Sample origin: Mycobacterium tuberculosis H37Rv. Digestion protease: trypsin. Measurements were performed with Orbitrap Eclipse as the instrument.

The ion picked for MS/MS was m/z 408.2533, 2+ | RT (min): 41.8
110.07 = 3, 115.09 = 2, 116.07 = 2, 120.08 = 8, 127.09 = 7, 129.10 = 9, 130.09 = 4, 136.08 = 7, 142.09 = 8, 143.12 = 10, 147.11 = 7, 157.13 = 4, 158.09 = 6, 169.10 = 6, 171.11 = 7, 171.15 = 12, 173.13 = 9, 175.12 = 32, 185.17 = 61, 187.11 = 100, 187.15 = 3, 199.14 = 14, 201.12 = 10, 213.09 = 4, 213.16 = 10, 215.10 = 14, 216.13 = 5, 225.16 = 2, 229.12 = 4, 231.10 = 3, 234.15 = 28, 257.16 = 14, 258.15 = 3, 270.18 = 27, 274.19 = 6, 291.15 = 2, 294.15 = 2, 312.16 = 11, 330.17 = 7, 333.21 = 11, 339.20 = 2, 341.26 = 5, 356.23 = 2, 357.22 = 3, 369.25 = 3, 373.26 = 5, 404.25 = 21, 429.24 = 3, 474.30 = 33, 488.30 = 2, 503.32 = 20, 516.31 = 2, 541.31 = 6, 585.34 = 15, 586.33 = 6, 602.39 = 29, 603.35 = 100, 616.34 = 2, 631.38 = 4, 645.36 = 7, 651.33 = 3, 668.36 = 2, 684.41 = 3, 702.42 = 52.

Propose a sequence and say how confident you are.
IVETVVR (99%)

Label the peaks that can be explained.
* 158.09 = y1-NH3
* 171.15 = internal VV-CO
* 173.13 = internal TV-CO
* 175.12 = y1
* 185.17 = a2
* 199.14 = internal VV
* 201.12 = internal TV
* 213.09 = internal ET-H2O
* 213.16 = b2
* 229.12 = internal VE
* 231.10 = internal ET
* 257.16 = y2-NH3
* 274.19 = y2
* 312.16 = internal VET-H2O
* 330.17 = internal VET
* 356.23 = y3-NH3
* 373.26 = y3
* 429.24 = internal VETV
* 474.30 = y4
* 585.34 = y5-H2O
* 603.35 = y5
* 684.41 = y6-H2O
* 702.42 = y6
Probable second peptide in the scan: DVVVAVSK (2+), giving y1 147.11, b2 215.10, y2 234.15, y3 333.21, y4 404.25, y5 503.32, y6 602.39